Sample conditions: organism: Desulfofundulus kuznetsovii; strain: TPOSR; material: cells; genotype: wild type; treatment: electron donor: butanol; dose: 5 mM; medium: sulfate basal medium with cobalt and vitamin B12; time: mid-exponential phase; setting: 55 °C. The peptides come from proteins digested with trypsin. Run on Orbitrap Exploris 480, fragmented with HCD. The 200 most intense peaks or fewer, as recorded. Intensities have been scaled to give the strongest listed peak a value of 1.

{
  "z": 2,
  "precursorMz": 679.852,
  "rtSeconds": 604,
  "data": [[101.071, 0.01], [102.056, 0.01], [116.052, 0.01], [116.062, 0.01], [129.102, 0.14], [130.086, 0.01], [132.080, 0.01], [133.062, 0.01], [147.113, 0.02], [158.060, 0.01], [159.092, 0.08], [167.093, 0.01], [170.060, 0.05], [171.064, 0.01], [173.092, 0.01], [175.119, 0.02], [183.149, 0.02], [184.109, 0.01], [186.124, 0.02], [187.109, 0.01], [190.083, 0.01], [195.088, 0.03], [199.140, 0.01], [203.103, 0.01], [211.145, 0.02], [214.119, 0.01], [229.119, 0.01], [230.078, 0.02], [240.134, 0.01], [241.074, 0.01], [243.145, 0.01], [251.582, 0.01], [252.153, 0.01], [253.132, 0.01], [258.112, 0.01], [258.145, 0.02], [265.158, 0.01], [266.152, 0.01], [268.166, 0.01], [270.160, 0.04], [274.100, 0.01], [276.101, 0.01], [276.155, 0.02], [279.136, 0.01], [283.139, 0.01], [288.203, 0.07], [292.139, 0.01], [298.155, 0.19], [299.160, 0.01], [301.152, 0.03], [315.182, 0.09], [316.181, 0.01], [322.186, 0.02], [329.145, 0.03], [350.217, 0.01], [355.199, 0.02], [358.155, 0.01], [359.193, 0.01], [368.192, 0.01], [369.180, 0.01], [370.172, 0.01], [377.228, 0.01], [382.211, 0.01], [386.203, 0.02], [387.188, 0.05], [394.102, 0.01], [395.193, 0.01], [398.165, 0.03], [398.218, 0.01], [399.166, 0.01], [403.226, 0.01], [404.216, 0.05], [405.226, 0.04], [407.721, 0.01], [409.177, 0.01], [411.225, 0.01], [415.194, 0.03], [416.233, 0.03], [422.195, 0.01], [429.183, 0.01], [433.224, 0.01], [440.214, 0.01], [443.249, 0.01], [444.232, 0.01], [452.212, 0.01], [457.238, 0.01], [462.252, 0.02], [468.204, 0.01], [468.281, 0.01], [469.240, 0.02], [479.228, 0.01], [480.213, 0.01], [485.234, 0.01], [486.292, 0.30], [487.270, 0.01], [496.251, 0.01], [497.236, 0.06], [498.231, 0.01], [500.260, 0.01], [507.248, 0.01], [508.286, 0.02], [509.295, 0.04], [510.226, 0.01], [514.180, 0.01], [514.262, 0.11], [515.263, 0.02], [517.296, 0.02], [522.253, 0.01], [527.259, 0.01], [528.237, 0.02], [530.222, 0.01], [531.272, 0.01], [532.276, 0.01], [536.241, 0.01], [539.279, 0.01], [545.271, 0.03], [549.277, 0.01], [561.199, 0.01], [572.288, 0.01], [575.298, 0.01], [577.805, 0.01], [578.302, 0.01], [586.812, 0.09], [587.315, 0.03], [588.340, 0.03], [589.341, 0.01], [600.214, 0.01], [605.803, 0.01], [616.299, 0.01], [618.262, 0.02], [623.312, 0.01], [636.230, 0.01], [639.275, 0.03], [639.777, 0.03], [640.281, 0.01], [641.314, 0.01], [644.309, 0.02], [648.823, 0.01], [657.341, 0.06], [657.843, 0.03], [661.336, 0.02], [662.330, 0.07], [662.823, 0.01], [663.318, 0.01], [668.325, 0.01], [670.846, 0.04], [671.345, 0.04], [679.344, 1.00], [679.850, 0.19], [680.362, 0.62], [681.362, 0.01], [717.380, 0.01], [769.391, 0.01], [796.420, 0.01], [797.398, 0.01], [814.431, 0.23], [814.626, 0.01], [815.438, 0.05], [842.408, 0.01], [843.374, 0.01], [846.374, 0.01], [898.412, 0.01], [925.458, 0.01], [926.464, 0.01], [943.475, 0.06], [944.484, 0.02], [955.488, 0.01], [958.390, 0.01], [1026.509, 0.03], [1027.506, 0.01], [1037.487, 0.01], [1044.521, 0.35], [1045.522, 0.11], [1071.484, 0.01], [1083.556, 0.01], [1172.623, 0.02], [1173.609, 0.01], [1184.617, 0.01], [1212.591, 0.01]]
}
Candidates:
1) WKTEPEAIQEK (very high, 99%)
Modifications: none; Molecular formula: C61H95N15O20; Monoisotopic mass: 1357.6878 Da; Share of listed intensity explained: 38%; Cleavages seen: 10 of 10; Measured neutral mass: 1357.689 Da; Cleavage: one end was not made by the enzyme; Residues the ladder does not order: none
Assignments: 101.071 is Q immonium | 102.056 is E immonium | 129.102 is y1-18 | 130.086 is y1-17 | 147.113 is y1 | 159.092 is W immonium | 258.145 is y2-18 | 276.155 is y2 | 298.155 is b2-17 | 299.160 is b2-17 isotope | 315.182 is b2 | 359.193 is y6^2+ | 386.203 is y3-18 | 387.188 is y3-17 | 398.218 is b3-18 | 404.216 is y3 | 407.721 is y7^2+ | 411.225 is int. PEAI | 416.233 is b3 | 469.240 is b8-18^2+ | 517.296 is y4 | 527.259 is b4-18 | 528.237 is b4-17 | 545.271 is b4 | 577.805 is y10-18^2+ | 578.302 is y10-18^2+ isotope | 586.812 is y10^2+ | 587.315 is y10^2+ isotope | 588.340 is y5 | 589.341 is y5 isotope | 668.325 is int. PEAIQE | 670.846 is parent-18^2+ | 671.345 is parent-17^2+ | 679.850 is parent^2+ | 717.380 is y6 | 796.420 is y7-18 | 797.398 is y7-17 | 814.431 is y7 | 815.438 is y7 isotope | 842.408 is b7 | 925.458 is y8-18 | 926.464 is y8-18 isotope | 943.475 is y8 | 944.484 is y8 isotope | 955.488 is b8 | 1026.509 is y9-18 | 1027.506 is y9-18 isotope | 1044.521 is y9 | 1045.522 is y9 isotope | 1083.556 is b9 | 1172.623 is y10 | 1212.591 is b10